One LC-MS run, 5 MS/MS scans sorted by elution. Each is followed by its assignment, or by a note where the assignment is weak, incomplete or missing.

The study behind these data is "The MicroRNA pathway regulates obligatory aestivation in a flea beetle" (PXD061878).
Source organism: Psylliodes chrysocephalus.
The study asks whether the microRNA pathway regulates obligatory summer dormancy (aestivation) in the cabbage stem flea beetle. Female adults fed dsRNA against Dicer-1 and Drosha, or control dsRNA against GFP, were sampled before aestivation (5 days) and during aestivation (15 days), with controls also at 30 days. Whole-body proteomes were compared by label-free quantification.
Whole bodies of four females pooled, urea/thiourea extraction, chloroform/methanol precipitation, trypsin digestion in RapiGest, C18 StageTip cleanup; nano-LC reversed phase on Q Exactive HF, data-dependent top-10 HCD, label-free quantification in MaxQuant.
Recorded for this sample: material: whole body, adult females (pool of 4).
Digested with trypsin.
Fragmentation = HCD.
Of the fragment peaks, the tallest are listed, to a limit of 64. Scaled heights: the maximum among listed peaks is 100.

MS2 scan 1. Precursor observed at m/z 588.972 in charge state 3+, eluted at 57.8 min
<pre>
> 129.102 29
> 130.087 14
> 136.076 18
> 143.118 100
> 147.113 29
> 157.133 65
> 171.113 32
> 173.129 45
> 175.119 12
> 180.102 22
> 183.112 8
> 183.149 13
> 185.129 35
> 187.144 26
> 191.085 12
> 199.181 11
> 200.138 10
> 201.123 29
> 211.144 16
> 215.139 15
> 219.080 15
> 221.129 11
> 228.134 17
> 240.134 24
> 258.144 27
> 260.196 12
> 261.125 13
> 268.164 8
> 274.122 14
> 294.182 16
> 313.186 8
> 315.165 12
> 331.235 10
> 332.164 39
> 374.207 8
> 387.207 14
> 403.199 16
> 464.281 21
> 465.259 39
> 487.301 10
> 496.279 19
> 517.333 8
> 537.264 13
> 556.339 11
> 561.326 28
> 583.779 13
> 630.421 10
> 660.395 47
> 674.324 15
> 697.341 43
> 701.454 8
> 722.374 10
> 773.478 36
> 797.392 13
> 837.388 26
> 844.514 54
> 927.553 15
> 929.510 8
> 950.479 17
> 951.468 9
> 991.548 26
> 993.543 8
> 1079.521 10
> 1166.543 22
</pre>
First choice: GISLGGLSEIYHNEFK as its M+1 isotope
ID confidence: high, 99%
Calculated monoisotopic mass: 1762.8890 Da | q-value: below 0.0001 | Order taken from the database: G1-I2, G5-L7, N13-E14
Peak annotations:
<pre>
> 129.102 29 = y1-H2O
> 130.087 14 = y1-NH3
> 136.076 18 = imm. Y
> 143.118 100 = a2
> 147.113 29 = y1
> 157.133 65 = none
> 171.113 32 = b2
> 173.129 45 = none
> 175.119 12 = none
> 180.102 22 = none
> 183.112 8 = none
> 183.149 13 = none
> 185.129 35 = none
> 187.144 26 = none
> 191.085 12 = none
> 199.181 11 = none
> 200.138 10 = none
> 201.123 29 = none
> 211.144 16 = none
> 215.139 15 = none
> 219.080 15 = none
> 221.129 11 = none
> 228.134 17 = int. LGG
> 240.134 24 = b3-H2O
> 258.144 27 = b3
> 260.196 12 = none
> 261.125 13 = none
> 268.164 8 = none
> 274.122 14 = none
> 294.182 16 = y2
> 313.186 8 = none
> 315.165 12 = int. SLGG
> 331.235 10 = none
> 332.164 39 = none
> 374.207 8 = none
> 387.207 14 = none
> 403.199 16 = none
> 464.281 21 = none
> 465.259 39 = none
> 487.301 10 = none
> 496.279 19 = none
> 517.333 8 = none
> 537.264 13 = y4
> 556.339 11 = none
> 561.326 28 = none
> 583.779 13 = y9++
> 630.421 10 = none
> 660.395 47 = none
> 674.324 15 = y5
> 697.341 43 = y12++
> 701.454 8 = none
> 722.374 10 = none
> 773.478 36 = none
> 797.392 13 = y14++
> 837.388 26 = y6
> 844.514 54 = none
> 927.553 15 = none
> 929.510 8 = none
> 950.479 17 = y7
> 951.468 9 = none
> 991.548 26 = none
> 993.543 8 = none
> 1079.521 10 = y8
> 1166.543 22 = y9
</pre>

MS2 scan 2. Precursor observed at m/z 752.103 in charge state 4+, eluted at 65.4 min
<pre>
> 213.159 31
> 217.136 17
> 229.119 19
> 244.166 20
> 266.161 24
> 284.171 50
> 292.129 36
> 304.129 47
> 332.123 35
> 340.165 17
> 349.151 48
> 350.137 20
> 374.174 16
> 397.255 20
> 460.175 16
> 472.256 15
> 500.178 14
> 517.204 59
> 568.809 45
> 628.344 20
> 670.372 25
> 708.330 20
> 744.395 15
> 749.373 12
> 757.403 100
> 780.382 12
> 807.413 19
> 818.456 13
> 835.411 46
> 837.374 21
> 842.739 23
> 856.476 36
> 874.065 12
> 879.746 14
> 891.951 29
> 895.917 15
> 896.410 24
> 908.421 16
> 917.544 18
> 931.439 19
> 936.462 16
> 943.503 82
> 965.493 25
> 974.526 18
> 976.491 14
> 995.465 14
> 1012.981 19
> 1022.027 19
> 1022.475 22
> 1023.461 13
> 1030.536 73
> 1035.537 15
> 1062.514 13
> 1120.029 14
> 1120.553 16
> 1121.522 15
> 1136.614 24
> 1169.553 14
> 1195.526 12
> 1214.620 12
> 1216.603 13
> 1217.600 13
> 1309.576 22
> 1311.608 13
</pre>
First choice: EGYQGMVDGGEHIVEANWSSVSC[Carbamidomethyl]IIHK as its M+3 isotope
ID confidence: low, 45%
Also possible: EGYQGMVDGGEHIVEAN[Deamidated]WSSVSC[Carbamidomethyl]IIHK as its M+2 isotope - low, 45%
Deamidation and a 13C precursor both add about 1 Da.
Peak annotations, assuming the first:
<pre>
> 213.159 31 = none
> 217.136 17 = none
> 229.119 19 = none
> 244.166 20 = none
> 266.161 24 = y2-H2O
> 284.171 50 = y2
> 292.129 36 = none
> 304.129 47 = none
> 332.123 35 = b3-H2O
> 340.165 17 = none
> 349.151 48 = int. GYQ
> 350.137 20 = b3
> 374.174 16 = none
> 397.255 20 = y3
> 460.175 16 = none
> 472.256 15 = y8++
> 500.178 14 = none
> 517.204 59 = b5-H2O
> 568.809 45 = none
> 628.344 20 = none
> 670.372 25 = y5
> 708.330 20 = none
> 744.395 15 = none
> 749.373 12 = none
> 757.403 100 = y6
> 780.382 12 = none
> 807.413 19 = none
> 818.456 13 = none
> 835.411 46 = none
> 837.374 21 = none
> 842.739 23 = none
> 856.476 36 = y7
> 874.065 12 = none
> 879.746 14 = none
> 891.951 29 = none
> 895.917 15 = none
> 896.410 24 = none
> 908.421 16 = none
> 917.544 18 = none
> 931.439 19 = none
> 936.462 16 = none
> 943.503 82 = y8
> 965.493 25 = none
> 974.526 18 = none
> 976.491 14 = none
> 995.465 14 = none
> 1012.981 19 = none
> 1022.027 19 = none
> 1022.475 22 = none
> 1023.461 13 = none
> 1030.536 73 = y9
> 1035.537 15 = none
> 1062.514 13 = none
> 1120.029 14 = none
> 1120.553 16 = none
> 1121.522 15 = none
> 1136.614 24 = none
> 1169.553 14 = none
> 1195.526 12 = none
> 1214.620 12 = none
> 1216.603 13 = y10
> 1217.600 13 = y10 M+1
> 1309.576 22 = none
> 1311.608 13 = none
</pre>

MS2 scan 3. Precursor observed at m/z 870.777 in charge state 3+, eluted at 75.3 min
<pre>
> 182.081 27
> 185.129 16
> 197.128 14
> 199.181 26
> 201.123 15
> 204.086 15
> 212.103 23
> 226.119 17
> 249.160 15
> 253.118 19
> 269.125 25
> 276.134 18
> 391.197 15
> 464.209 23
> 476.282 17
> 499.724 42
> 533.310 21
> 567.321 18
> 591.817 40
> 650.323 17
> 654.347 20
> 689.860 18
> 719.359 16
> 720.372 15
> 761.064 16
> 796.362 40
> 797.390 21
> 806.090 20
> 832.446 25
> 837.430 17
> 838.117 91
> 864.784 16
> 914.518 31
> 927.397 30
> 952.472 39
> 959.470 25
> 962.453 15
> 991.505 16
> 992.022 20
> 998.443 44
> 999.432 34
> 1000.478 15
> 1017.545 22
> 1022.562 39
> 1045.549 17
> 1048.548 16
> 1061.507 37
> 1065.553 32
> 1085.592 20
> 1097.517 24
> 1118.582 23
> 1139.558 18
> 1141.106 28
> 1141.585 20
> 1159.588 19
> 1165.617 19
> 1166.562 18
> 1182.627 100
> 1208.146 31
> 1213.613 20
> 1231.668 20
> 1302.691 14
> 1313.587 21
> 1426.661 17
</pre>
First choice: HGLEVMEMAVSELPGNPNAVWTVK as its M+2 isotope
ID confidence: fairly high, 90%
Calculated monoisotopic mass: 2607.2825 Da | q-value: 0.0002 | Order taken from the database: H1-E7, S11-E12, G15-N16, P17-V20, W21-K24
Peak annotations:
<pre>
> 182.081 27 = none
> 185.129 16 = none
> 197.128 14 = none
> 199.181 26 = none
> 201.123 15 = none
> 204.086 15 = none
> 212.103 23 = none
> 226.119 17 = none
> 249.160 15 = none
> 253.118 19 = none
> 269.125 25 = int. PGN
> 276.134 18 = none
> 391.197 15 = none
> 464.209 23 = b8++
> 476.282 17 = none
> 499.724 42 = b9++
> 533.310 21 = y4
> 567.321 18 = none
> 591.817 40 = y11++
> 650.323 17 = none
> 654.347 20 = none
> 689.860 18 = none
> 719.359 16 = none
> 720.372 15 = none
> 761.064 16 = none
> 796.362 40 = b7
> 797.390 21 = none
> 806.090 20 = none
> 832.446 25 = y16-H2O++
> 837.430 17 = none
> 838.117 91 = none
> 864.784 16 = none
> 914.518 31 = y8
> 927.397 30 = b8
> 952.472 39 = none
> 959.470 25 = none
> 962.453 15 = none
> 991.505 16 = none
> 992.022 20 = none
> 998.443 44 = b9
> 999.432 34 = none
> 1000.478 15 = none
> 1017.545 22 = none
> 1022.562 39 = none
> 1045.549 17 = none
> 1048.548 16 = none
> 1061.507 37 = none
> 1065.553 32 = none
> 1085.592 20 = y10
> 1097.517 24 = b10
> 1118.582 23 = none
> 1139.558 18 = none
> 1141.106 28 = none
> 1141.585 20 = none
> 1159.588 19 = none
> 1165.617 19 = y11-NH3
> 1166.562 18 = none
> 1182.627 100 = y11
> 1208.146 31 = none
> 1213.613 20 = none
> 1231.668 20 = none
> 1302.691 14 = none
> 1313.587 21 = b12
> 1426.661 17 = b13
</pre>

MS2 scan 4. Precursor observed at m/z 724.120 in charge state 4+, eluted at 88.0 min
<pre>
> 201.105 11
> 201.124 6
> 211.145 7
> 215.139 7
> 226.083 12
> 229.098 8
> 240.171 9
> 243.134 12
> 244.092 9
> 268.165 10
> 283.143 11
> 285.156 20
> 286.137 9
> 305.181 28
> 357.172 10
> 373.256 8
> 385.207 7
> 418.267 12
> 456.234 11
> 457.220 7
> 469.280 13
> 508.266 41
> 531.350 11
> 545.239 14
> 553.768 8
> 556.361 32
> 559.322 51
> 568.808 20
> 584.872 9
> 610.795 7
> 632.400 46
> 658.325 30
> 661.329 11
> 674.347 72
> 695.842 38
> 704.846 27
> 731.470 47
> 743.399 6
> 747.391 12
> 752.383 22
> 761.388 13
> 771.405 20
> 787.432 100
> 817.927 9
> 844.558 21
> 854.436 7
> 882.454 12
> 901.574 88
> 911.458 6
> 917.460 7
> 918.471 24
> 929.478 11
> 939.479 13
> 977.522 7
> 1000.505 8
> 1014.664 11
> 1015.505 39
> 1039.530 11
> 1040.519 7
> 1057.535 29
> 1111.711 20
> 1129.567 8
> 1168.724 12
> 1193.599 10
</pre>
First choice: LGNPDEFAHLVQSIIENPMLN[Deamidated]GEVVR as its M+1 isotope
ID confidence: fairly high, 90%
Calculated monoisotopic mass: 2891.4487 Da | Order taken from the database: L1-N3, P4-V11, G22-E23, V24-R26
Peak annotations:
<pre>
> 201.105 11 = none
> 201.124 6 = int. SI
> 211.145 7 = none
> 215.139 7 = int. IE-CO
> 226.083 12 = int. EN-H2O
> 229.098 8 = none
> 240.171 9 = none
> 243.134 12 = int. IE
> 244.092 9 = int. EN
> 268.165 10 = none
> 283.143 11 = none
> 285.156 20 = b3
> 286.137 9 = int. LN[Deamidated]G
> 305.181 28 = none
> 357.172 10 = none
> 373.256 8 = y3
> 385.207 7 = int. GEVV
> 418.267 12 = none
> 456.234 11 = none
> 457.220 7 = none
> 469.280 13 = none
> 508.266 41 = y9++
> 531.350 11 = none
> 545.239 14 = none
> 553.768 8 = none
> 556.361 32 = none
> 559.322 51 = y5
> 568.808 20 = none
> 584.872 9 = none
> 610.795 7 = none
> 632.400 46 = none
> 658.325 30 = none
> 661.329 11 = b12++
> 674.347 72 = y6
> 695.842 38 = b13-H2O++
> 704.846 27 = b13++
> 731.470 47 = none
> 743.399 6 = none
> 747.391 12 = none
> 752.383 22 = b14-H2O++
> 761.388 13 = b14++
> 771.405 20 = none
> 787.432 100 = y7
> 817.927 9 = b15++
> 844.558 21 = none
> 854.436 7 = none
> 882.454 12 = b16++
> 901.574 88 = none
> 911.458 6 = none
> 917.460 7 = none
> 918.471 24 = y8
> 929.478 11 = none
> 939.479 13 = b17++
> 977.522 7 = none
> 1000.505 8 = none
> 1014.664 11 = none
> 1015.505 39 = none
> 1039.530 11 = none
> 1040.519 7 = none
> 1057.535 29 = none
> 1111.711 20 = none
> 1129.567 8 = y10
> 1168.724 12 = none
> 1193.599 10 = b11
</pre>

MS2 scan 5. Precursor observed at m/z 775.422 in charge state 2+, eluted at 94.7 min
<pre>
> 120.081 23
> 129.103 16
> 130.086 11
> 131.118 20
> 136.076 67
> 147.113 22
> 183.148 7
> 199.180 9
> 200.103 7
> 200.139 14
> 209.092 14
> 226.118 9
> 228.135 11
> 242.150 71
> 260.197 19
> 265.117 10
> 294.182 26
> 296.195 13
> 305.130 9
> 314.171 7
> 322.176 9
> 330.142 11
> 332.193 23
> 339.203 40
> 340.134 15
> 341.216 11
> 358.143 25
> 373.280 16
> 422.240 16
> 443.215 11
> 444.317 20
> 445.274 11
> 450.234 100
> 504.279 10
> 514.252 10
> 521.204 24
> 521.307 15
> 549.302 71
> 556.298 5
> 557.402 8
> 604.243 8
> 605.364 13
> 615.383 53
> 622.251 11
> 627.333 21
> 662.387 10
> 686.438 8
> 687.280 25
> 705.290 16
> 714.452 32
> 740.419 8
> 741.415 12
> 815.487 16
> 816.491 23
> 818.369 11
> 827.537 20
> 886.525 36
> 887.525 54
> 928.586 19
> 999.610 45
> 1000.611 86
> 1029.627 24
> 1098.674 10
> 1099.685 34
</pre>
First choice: C[Pyro-carbamidomethyl]TIYTTLVGLLNAK
ID confidence: medium, 70%
Also possible: other - very low, 30%
Peak annotations:
<pre>
> 120.081 23 = none
> 129.103 16 = y1-H2O
> 130.086 11 = y1-NH3
> 131.118 20 = none
> 136.076 67 = imm. Y
> 147.113 22 = y1
> 183.148 7 = none
> 199.180 9 = none
> 200.103 7 = none
> 200.139 14 = y2-H2O
> 209.092 14 = none
> 226.118 9 = none
> 228.135 11 = none
> 242.150 71 = none
> 260.197 19 = none
> 265.117 10 = none
> 294.182 26 = none
> 296.195 13 = none
> 305.130 9 = none
> 314.171 7 = none
> 322.176 9 = none
> 330.142 11 = a3
> 332.193 23 = y3
> 339.203 40 = none
> 340.134 15 = b3-H2O
> 341.216 11 = int. LLN
> 358.143 25 = b3
> 373.280 16 = none
> 422.240 16 = none
> 443.215 11 = none
> 444.317 20 = none
> 445.274 11 = y4
> 450.234 100 = none
> 504.279 10 = none
> 514.252 10 = none
> 521.204 24 = b4
> 521.307 15 = none
> 549.302 71 = none
> 556.298 5 = none
> 557.402 8 = none
> 604.243 8 = b5-H2O
> 605.364 13 = none
> 615.383 53 = y6
> 622.251 11 = b5
> 627.333 21 = none
> 662.387 10 = none
> 686.438 8 = none
> 687.280 25 = none
> 705.290 16 = b6-H2O
> 714.452 32 = y7
> 740.419 8 = none
> 741.415 12 = none
> 815.487 16 = none
> 816.491 23 = none
> 818.369 11 = b7-H2O
> 827.537 20 = y8
> 886.525 36 = none
> 887.525 54 = none
> 928.586 19 = y9
> 999.610 45 = none
> 1000.611 86 = none
> 1029.627 24 = y10
> 1098.674 10 = none
> 1099.685 34 = none
</pre>